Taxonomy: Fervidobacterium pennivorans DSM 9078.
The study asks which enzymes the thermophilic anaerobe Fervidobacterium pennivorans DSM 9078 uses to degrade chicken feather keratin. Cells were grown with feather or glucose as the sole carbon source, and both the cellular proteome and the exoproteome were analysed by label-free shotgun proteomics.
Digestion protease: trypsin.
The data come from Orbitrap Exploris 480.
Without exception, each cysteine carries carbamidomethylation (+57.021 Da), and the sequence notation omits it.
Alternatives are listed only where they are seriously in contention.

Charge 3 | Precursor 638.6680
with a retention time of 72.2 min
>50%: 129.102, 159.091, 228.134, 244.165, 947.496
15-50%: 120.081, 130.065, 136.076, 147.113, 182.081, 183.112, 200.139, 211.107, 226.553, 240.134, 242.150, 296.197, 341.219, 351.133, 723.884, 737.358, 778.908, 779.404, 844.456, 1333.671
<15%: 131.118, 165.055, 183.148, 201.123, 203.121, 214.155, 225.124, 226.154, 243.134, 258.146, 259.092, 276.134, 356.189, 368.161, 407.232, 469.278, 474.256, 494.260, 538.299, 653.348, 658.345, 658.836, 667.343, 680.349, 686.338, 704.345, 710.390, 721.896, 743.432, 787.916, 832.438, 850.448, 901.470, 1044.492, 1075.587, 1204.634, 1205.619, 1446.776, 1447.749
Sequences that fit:
* KQFSKPIGSFQGIQWY	tentative
Fragment matches:
mz,ion
182.081,y1
368.161,y2
653.348,b12^2
240.134,b2-NH3
120.081,b2-H2O^2
136.076,imm(Y)
159.091,imm(W)